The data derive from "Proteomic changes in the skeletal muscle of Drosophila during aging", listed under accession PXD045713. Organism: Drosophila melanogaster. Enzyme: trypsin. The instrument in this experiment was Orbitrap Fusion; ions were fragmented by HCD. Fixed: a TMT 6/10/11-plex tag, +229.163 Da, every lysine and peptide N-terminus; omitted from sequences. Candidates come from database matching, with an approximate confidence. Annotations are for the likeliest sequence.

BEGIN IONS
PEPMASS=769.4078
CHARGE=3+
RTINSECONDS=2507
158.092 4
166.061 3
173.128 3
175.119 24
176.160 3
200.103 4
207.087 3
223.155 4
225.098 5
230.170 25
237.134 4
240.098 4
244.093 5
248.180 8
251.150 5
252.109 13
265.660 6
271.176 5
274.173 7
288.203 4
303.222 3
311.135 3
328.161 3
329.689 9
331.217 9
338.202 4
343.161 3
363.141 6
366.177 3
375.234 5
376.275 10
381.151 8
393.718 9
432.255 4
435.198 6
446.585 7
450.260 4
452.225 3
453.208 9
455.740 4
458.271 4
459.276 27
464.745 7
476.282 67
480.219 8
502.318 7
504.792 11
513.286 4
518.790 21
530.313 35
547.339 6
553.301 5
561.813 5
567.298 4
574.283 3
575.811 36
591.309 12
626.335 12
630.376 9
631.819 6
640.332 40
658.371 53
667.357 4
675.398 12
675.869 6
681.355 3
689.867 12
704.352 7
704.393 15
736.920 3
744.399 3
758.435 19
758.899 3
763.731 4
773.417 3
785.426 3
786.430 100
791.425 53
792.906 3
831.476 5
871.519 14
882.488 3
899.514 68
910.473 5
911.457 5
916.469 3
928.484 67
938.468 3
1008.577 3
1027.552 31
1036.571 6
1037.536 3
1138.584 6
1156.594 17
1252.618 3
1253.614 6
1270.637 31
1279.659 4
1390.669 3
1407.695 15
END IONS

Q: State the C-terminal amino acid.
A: Arginine, i.e. R.

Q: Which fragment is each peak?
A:
b5: 786.430
b6: 899.514
y4: 476.282
y8: 928.484
y7: 791.425
b4: 658.371
b9²⁺: 640.332
b8²⁺: 575.811
b3: 530.313
y9: 1027.552
y11: 1270.637
b2: 459.276
cleaved tag: 230.170
y1: 175.119
b7²⁺: 518.790
a5: 758.435
y10: 1156.594
y6: 704.393
y12: 1407.695
a6: 871.519
int. HN: 252.109
y5: 591.309
b10²⁺: 689.867
b1: 331.217
a4: 630.376
int. EVHS: 453.208
int. HNEV: 480.219
int. HNE: 381.151
y8²⁺: 464.745
y12²⁺: 704.352
a3: 502.318
y10-H2O: 1138.584
b9-NH3²⁺: 631.819
int. HNE-H2O: 363.141
b7: 1036.571
y11-NH3: 1253.614
y3: 375.234
int. HS: 225.098
y8-NH3: 911.457
int. NE: 244.093
int. LH: 251.150
y8-H2O: 910.473
y2-NH3: 271.176
y1-NH3: 158.092
b9: 1279.659
y8-H2O²⁺: 455.740
y2: 288.203
b3-NH3: 513.286
parent-NH3³⁺: 763.731
int. VH: 237.134
int. QA: 200.103
b8-NH3²⁺: 567.298
int. LH-CO: 223.155
y4-H2O: 458.271
a7: 1008.577
a1: 303.222
int. QAQ: 328.161
int. EVH: 366.177
int. HS-H2O: 207.087
b6-NH3: 882.488
b12-H2O²⁺: 792.906
y11-H2O: 1252.618
y12-NH3: 1390.669
int. NEV: 343.161
b10-NH3²⁺: 681.355
y7-H2O: 773.417
y5-NH3: 574.283

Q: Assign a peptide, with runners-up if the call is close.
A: TQAQQLHNEVHSLDTSLR
Estimated confidence: confident
Other contenders: none in contention